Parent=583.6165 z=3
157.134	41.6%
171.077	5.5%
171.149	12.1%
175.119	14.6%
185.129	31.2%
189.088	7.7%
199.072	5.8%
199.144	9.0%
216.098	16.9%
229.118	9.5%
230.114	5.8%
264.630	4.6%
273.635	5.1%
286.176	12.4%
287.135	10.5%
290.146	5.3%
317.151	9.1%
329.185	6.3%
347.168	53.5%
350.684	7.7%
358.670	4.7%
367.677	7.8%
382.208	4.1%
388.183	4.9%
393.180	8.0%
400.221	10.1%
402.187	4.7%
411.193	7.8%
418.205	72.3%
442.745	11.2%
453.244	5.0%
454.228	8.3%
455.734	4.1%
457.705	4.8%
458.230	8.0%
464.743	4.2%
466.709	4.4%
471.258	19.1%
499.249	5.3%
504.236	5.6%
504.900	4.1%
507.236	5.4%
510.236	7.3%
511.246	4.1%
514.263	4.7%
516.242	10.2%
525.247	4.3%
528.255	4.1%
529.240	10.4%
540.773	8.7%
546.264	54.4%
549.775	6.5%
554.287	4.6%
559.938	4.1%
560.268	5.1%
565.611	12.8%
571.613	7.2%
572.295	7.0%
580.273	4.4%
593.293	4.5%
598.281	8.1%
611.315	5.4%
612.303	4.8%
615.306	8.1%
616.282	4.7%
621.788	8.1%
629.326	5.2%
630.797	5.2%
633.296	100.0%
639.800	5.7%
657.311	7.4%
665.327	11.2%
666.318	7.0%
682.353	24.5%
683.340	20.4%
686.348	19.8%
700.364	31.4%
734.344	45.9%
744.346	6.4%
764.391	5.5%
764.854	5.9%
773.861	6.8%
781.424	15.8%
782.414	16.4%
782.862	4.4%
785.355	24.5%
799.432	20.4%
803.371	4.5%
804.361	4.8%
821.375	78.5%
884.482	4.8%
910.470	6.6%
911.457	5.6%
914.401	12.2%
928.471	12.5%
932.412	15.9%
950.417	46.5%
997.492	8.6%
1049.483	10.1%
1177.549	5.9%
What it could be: {"ALTNATGAVESTSQAGDR": 0.99}
Modifications: none
Calculated mass: 1747.8337 Da
Precursor error: -3.4 ppm
Bonds covered: 17 of 17
Source protein: Protein kinase C and casein kinase substrate in neurons protein 1 (PACSIN1, Q9BY11)
Residues whose order the peaks leave open: none
Explained peaks: 633.296 [y6], 821.375 [y8], 418.205 [y4], 546.264 [y5], 347.168 [y3], 950.417 [y9], 734.344 [y7], 157.134 [a2], 700.364 [b8], 185.129 [b2], 682.353 [b8-H2O], 799.432 [b9], 683.340 [b8-NH3], 471.258 [b5], 216.098 [internal TN], 932.412 [y9-H2O], 781.424 [b9-H2O], 175.119 [y1], 928.471 [b10], 286.176 [b3], 287.135 [internal TNA], 529.240 [y5-NH3], 516.242 [y10-H2O^2+], 1049.483 [y10], 400.221 [b4], 229.118 [internal VE], 317.151 [y6^2+], 997.492 [b11-H2O], 454.228 [b5-NH3], 367.677 [y7^2+], 411.193 [y8^2+], 189.088 [internal ST], 666.318 [y14-H2O^2+], 773.861 [y16-H2O^2+], 910.470 [b10-H2O], 1177.549 [y12], 230.114 [internal ATG], 639.800 [y13^2+], 171.077 [internal ST-H2O], 611.315 [b7-H2O], 290.146 [y2], 629.326 [b7], 630.797 [y13-H2O^2+], 273.635 [y5^2+], 560.268 [y17^3+ 13C], 453.244 [b5-H2O], 388.183 [internal TNAT], 612.303 [b7-NH3], 402.187 [y8-H2O^2+], 358.670 [y7-H2O^2+], 264.630 [y5-H2O^2+], 803.371 [y8-H2O], 782.862 [y16^2+], 466.709 [y9-H2O^2+], 580.273 [y12-H2O^2+], 525.247 [y10^2+], 528.255 [y5-H2O], 382.208 [b4-H2O], 559.938 [y17^3+]

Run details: Derived from Homo sapiens. Tandem mass spectra were obtained by HCD.